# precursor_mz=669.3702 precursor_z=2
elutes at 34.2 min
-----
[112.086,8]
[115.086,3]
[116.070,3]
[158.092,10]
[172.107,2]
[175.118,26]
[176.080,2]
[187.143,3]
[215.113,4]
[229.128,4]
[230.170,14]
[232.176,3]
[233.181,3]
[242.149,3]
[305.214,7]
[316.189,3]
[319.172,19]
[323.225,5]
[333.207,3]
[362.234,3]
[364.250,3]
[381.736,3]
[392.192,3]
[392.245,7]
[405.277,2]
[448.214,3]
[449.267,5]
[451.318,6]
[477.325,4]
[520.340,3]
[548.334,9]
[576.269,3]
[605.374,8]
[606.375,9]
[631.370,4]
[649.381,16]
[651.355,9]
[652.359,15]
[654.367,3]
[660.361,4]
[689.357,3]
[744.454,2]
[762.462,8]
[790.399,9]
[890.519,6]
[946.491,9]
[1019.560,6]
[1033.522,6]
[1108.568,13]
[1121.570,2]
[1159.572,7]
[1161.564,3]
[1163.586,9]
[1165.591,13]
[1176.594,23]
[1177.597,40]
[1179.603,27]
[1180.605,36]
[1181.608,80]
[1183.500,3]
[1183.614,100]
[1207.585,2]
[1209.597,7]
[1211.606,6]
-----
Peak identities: y1 +R = 175.12 | y3 +SG = 319.17 | y4 +E = 448.21 | y5 +Q = 576.27 | y6 +I = 689.36 | y7 +T = 790.40 | y9 +GV = 946.49 | b1 +[TMTpro]-S = 392.25 | b2 +G = 449.27 | b3 +V = 548.33 | b4 +T = 649.38 | b5 +I = 762.46 | b6 +Q = 890.52 | b7 +E = 1019.56 | y1-NH3 = 158.09 | y2-NH3 = 215.11 | b4-H2O = 631.37 | b5-H2O = 744.45 | a1 = 364.25 | a3 = 520.34 | precursor-H2O^2 = 660.36 | imm(R-NH3) = 112.09 | tag ion = 305.21
ID: [TMTpro]-SGVTIQESGR
Confidence: 0.99
PTMs: a TMTpro tag on the N-terminus
Formula: C49[13C]7H97N15[15N]2O20
Share of listed intensity explained: 26%
Bond coverage: 8 of 9
From protein: Isoform 2 of Synaptopodin-2 (SYNPO2, Q9UMS6-2)
Residues: 1079-1088
Organism: Homo sapiens
Measured neutral mass: 1336.726 Da

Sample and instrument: Taxon: Homo sapiens. Cleaved with trypsin. Recorded with HCD fragmentation (instrument: Orbitrap Exploris 480).